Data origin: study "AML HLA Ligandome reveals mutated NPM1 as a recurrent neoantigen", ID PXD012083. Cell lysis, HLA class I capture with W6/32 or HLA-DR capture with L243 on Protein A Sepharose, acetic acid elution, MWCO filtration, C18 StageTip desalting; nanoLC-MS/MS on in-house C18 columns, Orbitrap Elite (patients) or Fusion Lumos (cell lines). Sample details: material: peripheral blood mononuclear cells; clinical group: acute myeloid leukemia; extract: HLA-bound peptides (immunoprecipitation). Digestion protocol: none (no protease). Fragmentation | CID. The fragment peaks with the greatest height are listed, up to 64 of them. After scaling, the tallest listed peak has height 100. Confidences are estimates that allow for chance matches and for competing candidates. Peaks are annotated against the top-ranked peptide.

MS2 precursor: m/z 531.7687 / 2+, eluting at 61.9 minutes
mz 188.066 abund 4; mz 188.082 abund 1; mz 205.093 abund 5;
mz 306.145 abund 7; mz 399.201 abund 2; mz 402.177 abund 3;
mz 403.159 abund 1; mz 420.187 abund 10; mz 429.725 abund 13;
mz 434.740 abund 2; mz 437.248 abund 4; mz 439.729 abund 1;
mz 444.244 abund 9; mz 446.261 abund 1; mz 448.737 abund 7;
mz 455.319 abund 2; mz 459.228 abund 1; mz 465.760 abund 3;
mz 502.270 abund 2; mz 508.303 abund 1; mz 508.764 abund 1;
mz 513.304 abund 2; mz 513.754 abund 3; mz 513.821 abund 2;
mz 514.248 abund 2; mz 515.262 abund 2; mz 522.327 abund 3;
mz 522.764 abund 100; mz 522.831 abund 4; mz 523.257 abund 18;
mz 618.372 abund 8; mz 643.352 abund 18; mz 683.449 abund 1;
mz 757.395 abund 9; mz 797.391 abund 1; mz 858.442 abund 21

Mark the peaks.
{"y_2 +TW": 306.145, "y_3 +N": 420.187, "b_4": 459.228, "b_6 +AI": 643.352, "b_7 +N": 757.395, "b_8 +T": 858.442, "b_8^2+": 429.725, "y_3-H2O": 402.177, "y_3-NH3": 403.159, "y_4-H2O": 515.262, "p-H2O^2+": 522.764, "p-NH3^2+": 523.257}

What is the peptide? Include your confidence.
RSQSAINTW - very strong

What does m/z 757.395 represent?
m/z 757.395: b_7, the first 7 residues (RSQSAIN), charge 1+.

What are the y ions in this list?
y2 and y3.

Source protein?
Mediator of RNA polymerase II transcription subunit 12 (MED12, Q93074), residues 108 to 116.